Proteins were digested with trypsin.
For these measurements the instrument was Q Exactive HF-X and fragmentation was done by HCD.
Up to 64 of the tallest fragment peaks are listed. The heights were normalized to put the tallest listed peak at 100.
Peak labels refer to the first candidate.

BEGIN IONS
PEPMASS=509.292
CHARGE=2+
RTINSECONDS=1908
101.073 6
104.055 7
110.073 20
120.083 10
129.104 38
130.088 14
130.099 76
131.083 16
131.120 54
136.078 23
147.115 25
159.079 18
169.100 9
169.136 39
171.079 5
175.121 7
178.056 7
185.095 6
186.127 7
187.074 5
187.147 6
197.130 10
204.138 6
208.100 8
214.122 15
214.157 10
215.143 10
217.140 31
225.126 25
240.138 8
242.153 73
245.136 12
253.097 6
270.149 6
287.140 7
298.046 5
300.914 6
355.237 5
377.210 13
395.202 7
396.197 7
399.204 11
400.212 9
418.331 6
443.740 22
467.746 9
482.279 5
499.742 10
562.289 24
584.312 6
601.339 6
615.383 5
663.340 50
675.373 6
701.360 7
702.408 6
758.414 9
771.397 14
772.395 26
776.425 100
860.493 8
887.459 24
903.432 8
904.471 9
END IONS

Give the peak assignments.
147.115 [y1 +K]; 377.210 [y3 +TE]; 562.289 [y5 +GQ]; 663.340 [y6 +T]; 776.425 [y7 +L]; 242.153 [b2 +LQ]; 355.237 [b3 +L]; 129.104 [y1-H2O]; 130.088 [y1-NH3]; 758.414 [y7-H2O]; 887.459 [y8-NH3]; 443.740 [y8-H2O²⁺]; 225.126 [b2-NH3]; 214.157 [a2]; 287.140 [int. TGQ]; 101.073 [imm. Q]

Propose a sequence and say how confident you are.
LQLTGQTEK (confidence 99%)